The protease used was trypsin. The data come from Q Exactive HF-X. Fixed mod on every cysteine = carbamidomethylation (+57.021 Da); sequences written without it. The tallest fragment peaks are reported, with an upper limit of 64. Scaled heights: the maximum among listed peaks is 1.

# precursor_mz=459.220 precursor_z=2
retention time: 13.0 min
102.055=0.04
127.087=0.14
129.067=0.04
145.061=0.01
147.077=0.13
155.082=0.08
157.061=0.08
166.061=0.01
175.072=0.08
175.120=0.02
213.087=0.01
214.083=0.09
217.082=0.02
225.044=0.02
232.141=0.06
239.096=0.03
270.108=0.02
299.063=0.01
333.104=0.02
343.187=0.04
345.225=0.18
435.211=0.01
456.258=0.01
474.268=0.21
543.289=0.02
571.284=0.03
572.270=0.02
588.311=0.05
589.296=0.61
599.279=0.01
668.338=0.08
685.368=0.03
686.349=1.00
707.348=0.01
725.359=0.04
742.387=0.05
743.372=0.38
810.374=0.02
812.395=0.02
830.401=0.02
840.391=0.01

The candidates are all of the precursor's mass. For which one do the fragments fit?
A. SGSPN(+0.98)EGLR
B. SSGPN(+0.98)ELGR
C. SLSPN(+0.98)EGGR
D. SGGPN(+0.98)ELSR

Final answer: B, SSGPN(+0.98)ELGR. Match counts for b and y ions: 7 for A, 9 for B, 3 for C and 3 for D.

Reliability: secure
Fragment assignments: imm E 102.055, int. GP-CO 127.087, int. SG 145.061, a2 147.077, int. GP 155.082, b2-H2O 157.061, b2 175.072, y1 175.120, int. PN(+0.98) 213.087, b3-H2O 214.083, y2 232.141, int. GPN(+0.98) 270.108, y3 345.225, y4-H2O 456.258, y4 474.268, y5-H2O 571.284, y5-NH3 572.270, y5 589.296, y6-H2O 668.338, y6 686.349, y7-H2O 725.359, y7 743.372, y8-H2O 812.395, y8 830.401